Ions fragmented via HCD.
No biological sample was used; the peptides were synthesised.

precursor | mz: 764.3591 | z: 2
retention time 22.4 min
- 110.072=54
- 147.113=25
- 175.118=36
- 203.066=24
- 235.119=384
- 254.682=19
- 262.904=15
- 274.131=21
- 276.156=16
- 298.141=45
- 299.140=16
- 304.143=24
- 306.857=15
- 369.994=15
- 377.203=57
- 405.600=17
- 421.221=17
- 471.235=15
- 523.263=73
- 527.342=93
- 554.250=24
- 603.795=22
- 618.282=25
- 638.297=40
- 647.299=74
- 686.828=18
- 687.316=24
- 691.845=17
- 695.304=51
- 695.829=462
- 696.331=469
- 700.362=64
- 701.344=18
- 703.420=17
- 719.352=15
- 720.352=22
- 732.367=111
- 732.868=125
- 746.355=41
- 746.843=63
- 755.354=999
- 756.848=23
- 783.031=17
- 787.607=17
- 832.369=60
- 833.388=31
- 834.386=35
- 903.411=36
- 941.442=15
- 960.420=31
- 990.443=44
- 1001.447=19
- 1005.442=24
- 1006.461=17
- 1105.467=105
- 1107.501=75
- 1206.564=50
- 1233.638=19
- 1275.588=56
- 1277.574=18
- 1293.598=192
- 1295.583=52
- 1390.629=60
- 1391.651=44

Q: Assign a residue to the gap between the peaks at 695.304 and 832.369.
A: Between the peaks lies a gap of 137.065, matching histidine (H), for which the residue mass is 137.059.

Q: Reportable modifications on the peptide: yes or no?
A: No reportable modification.

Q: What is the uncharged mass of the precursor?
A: The expression (m/z − 1.00728) × 2 evaluates to 1526.704 Da.

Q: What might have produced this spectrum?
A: HPSVFQHGDNSFR
Probability: 99%

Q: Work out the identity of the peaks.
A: 175.118 y1 | 523.263 y4 | 638.297 y5 | 695.304 y6 | 832.369 y7 | 960.420 y8 | 1107.501 y9 | 554.250 y9++ | 1206.564 y10 | 603.795 y10++ | 1293.598 y11 | 647.299 y11++ | 1390.629 y12 | 695.829 y12++ | 235.119 b2 | 421.221 b4 | 1005.442 b9 | 1275.588 y11-H2O | 686.828 y12-H2O++ | 687.316 y12-NH3++ | 304.143 b3-H2O | 755.354 precursor-H2O++ | 110.072 imm H | 696.331 y12++ isotope

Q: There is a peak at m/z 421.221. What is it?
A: For m/z 421.221, the assignment is b4: the first 4 residues (HPSV), charge 1+.

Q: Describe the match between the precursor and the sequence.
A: Theory gives m/z 764.3580; the error is then +1.4 ppm.

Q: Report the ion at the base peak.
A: m/z 755.354 = precursor-H2O++; the whole peptide after loss of water.

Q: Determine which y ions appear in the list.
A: y1, y4, y5, y6, y7, y8, y9, y10, y11 and y12.